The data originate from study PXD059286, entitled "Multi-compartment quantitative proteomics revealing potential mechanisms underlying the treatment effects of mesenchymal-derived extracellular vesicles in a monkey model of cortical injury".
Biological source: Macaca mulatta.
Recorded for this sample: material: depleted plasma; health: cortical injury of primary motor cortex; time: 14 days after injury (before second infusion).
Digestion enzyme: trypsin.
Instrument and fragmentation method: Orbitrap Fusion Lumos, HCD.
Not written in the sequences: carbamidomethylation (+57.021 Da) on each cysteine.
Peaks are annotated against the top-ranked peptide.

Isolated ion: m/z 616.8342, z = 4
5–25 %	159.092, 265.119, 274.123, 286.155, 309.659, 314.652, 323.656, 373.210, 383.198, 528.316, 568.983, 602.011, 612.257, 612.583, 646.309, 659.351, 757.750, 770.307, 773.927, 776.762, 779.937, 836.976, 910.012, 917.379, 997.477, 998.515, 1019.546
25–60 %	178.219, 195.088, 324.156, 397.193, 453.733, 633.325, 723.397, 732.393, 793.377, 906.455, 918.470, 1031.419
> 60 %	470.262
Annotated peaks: 470.262 -> y4 | 633.325 -> y5 | 918.470 -> y7 | 397.193 -> b7 2+ | 732.393 -> y6 | 723.397 -> y12 2+ | 195.088 -> b2 | 906.455 -> b8 | 324.156 -> int(PPE) | 793.377 -> b7 | 453.733 -> b8 2+ | 274.123 -> b5 2+ | 314.652 -> b6-H2O 2+ | 779.937 -> y13 2+ | 646.309 -> b6 | 1019.546 -> b9 | 373.210 -> y3 | 773.927 -> b14 2+ | 159.092 -> immonium W | 612.583 -> precursor-NH3 4+ | 910.012 -> y15 2+ | 659.351 -> y11 2+ | 323.656 -> b6 2+ | 265.119 -> b5-H2O 2+ | 286.155 -> int(VW)
Likeliest peptide: HGHQSVFLIKGDKVWVYPPEK - very high, 99%
Calculated monoisotopic mass: 2463.3063 Da
Error: +0.6 ppm
Share of listed intensity explained: 73%
Backbone bonds with an ion: 12 of 20
Observed mass: 2463.308 Da
Residues whose order the peaks leave open: H1-G2, H3-S5, G11-V14, P19-K21